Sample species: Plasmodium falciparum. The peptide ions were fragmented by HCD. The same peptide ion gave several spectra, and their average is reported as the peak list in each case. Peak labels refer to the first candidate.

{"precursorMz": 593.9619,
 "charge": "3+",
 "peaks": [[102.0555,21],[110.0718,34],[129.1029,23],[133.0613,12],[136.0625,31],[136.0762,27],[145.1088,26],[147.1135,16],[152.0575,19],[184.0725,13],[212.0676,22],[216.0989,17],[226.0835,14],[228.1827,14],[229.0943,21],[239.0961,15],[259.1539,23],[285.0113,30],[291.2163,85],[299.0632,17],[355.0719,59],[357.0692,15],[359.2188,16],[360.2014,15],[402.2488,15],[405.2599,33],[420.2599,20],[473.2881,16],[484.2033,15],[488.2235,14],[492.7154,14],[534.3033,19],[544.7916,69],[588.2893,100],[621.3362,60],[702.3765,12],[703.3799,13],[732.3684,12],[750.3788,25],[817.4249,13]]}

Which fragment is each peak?
| m/z | ion |
|---|---|
| 102.06 | E immonium |
| 145.11 | intact tag |
| 259.15 | b1 |
| 291.22 | y1 |
| 360.20 | b2 |
| 402.25 | y2-H2O |
| 420.26 | y2 |
| 534.30 | y3 |
| 588.29 | b4 |
| 621.34 | y4 |
| 732.37 | y5-H2O |
| 750.38 | y5 |

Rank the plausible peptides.
[+144.1021]-NTNNINNTESNEK[+144.1021]
Match confidence: almost certain, 99%

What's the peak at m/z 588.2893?
m/z 588.2893 is labelled b4, which refers to the first 4 residues (NTNN), charge 1+.